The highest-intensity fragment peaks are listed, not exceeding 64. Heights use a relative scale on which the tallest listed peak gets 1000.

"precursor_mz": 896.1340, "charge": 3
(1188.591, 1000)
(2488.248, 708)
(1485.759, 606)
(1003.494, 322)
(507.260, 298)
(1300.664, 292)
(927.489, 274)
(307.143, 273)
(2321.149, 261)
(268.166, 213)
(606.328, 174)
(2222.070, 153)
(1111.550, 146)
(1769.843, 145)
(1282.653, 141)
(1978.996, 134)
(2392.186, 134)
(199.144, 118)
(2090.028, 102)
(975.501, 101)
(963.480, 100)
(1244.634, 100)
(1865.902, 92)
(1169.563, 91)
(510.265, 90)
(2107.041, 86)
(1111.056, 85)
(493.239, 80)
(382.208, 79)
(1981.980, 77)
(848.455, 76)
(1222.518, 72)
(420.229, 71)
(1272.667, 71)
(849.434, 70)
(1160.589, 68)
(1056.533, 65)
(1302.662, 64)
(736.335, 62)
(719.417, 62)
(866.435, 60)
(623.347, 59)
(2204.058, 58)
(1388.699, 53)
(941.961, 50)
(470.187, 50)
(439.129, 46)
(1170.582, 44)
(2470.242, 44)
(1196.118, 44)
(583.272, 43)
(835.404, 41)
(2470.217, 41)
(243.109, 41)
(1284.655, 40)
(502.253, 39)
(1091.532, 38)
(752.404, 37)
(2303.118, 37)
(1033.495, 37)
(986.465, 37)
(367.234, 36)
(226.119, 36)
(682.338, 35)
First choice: VVPAVNQIENHPSLPQDEIVSLC(cam)K
Reliability: 99%
Formula: C117H192N32O38S
Bond coverage: 18 of 23
Protein match: NADP-dependent oxidoreductase domain-containing protein (BJF96_g9469, A0A2J8DSQ4)
Protein positions: 180-203
Measured neutral mass: 2685.380 Da
Stretches of unproven order: E9-H11, S13-L14, C23-K24
Annotation:
b2	199.144
internal PQ	226.119
internal NQ	243.109
internal VPA	268.166
y2	307.143
b4	367.234
internal PAVN	382.208
y3	420.229
internal PQDE	470.187
y4	507.260
internal PAVNQ	510.265
internal PQDEI	583.272
y5	606.328
internal PAVNQI	623.347
internal PQDEIV	682.338
y6	719.417
y7	848.455
y8	963.480
b18-H2O(2+)	975.501
y9	1091.532
y19(2+)	1111.056
y19(2+) 13C	1111.550
y20(2+)	1160.589
y10-H2O	1170.582
y10	1188.591
y21(2+)	1196.118
y22(2+)	1244.634
y11-NH3	1284.655
y12	1388.699
y13	1485.759
y16	1865.902
y17	1978.996
y18-NH3	2090.028
y18	2107.041
y19-NH3	2204.058
y20-NH3	2303.118
y22-H2O	2470.242
y22	2488.248

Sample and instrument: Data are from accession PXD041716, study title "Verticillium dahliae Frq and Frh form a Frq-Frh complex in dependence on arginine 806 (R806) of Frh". The sample comes from Verticillium dahliae JR2. Mycelia grown 2 days in simulated xylem medium in light; GFP-trap pull-down; chloroform-methanol extraction; trypsin digestion with RapiGest; StageTip cleanup; LC-MS/MS on Q Exactive HF (HCD); MaxQuant/Perseus label-free analysis. The protein sample was treated with trypsin for digestion. The experiment used Q Exactive HF as its mass spectrometer. Where isotope peaks gave a fragment's charge, it was converted to its singly charged m/z.